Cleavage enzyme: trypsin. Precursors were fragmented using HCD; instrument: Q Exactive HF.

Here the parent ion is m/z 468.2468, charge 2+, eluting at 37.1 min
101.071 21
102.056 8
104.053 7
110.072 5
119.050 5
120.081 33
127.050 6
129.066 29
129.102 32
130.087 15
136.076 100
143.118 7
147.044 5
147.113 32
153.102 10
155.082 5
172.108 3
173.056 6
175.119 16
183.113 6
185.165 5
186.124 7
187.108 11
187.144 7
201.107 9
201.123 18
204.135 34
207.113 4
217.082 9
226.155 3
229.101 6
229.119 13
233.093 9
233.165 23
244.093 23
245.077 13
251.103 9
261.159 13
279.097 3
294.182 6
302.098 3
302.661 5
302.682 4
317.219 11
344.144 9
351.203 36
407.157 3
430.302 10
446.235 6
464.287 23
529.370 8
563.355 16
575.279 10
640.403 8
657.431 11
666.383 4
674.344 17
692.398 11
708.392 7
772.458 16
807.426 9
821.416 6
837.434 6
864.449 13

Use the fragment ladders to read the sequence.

The neutral mass calculated from the precursor m/z 468.2468 and charge 2+ is 934.479 Da.

y series, reading in from the C-terminus, initial value water plus a proton (19.018):
y1 147.113: +128.095 = K
y2 204.135: +57.022 = G
y3 351.203: +147.068 = F
y4 464.287: +113.084 = L/I
y5 563.355: +99.068 = V
y6 692.398: +129.043 = E
y7 807.426: +115.028 = D
y8 864.449: +57.023 = G
Intact peptide (MH+) less the final y ion: 71.04 = A

b series, read from the N-terminus, beginning at a proton (1.007):
b ion 129.066: +128.059 = a gap consistent with Q, or A + G
b ion 244.093: +115.027 = D

The peptide AGDEVLFGK is the match, with a theoretical mass of 934.476 Da. Caveat: nothing in these steps tells L from I.

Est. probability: 0.99
Marked peaks:
mz,ion
101.071,a2
102.056,immonium E
120.081,immonium F
129.066,b2
129.102,y1-H2O
130.087,y1-NH3
147.113,y1
186.124,y2-H2O
187.108,y2-NH3
204.135,y2
244.093,b3
302.098,GDE internal
344.144,DEV internal
351.203,y3
464.287,y4
563.355,y5
692.398,y6
807.426,y7
864.449,y8